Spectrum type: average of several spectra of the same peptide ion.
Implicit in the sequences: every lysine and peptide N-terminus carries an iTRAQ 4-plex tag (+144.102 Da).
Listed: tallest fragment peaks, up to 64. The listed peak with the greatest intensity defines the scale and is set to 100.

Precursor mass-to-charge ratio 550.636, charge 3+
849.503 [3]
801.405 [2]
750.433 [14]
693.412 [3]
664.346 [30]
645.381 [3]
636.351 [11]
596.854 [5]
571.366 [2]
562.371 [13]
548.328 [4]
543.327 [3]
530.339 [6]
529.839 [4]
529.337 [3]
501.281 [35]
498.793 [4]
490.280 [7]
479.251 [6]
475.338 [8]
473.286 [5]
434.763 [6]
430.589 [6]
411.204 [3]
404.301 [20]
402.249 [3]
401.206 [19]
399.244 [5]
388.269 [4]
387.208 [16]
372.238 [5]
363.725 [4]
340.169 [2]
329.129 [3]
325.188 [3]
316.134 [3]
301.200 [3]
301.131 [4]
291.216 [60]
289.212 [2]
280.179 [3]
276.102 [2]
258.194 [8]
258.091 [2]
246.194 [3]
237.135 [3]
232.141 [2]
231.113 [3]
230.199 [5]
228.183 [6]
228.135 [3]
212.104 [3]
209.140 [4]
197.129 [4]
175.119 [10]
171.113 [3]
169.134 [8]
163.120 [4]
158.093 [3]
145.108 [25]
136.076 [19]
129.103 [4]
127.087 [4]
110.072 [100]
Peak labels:
291.216 → y1
404.301 → y2
475.338 → y3
562.371 → y4
693.412 → y5
750.433 → y6
849.503 → y7
258.194 → b1
372.238 → b2
501.281 → b3
664.346 → b4
801.405 → b5
401.206 → b5++
479.251 → b7++
230.199 → a1
473.286 → a3
636.351 → a4
209.140 → internal HV-CO
237.135 → internal HV
258.091 → internal GMS-H2O
276.102 → internal GMS
301.131 → internal YH
110.072 → Imm-H
136.076 → Imm-Y
145.108 → cleaved tag
Peptide call: LNEYHVGMSALK
Chance of being right: 99%
Theoretical neutral mass: 1648.8850 Da
Explained intensity: 71%
Residues whose order the peaks leave open: none

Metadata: The sample material stems from Plasmodium falciparum. Peptides were fragmented with HCD.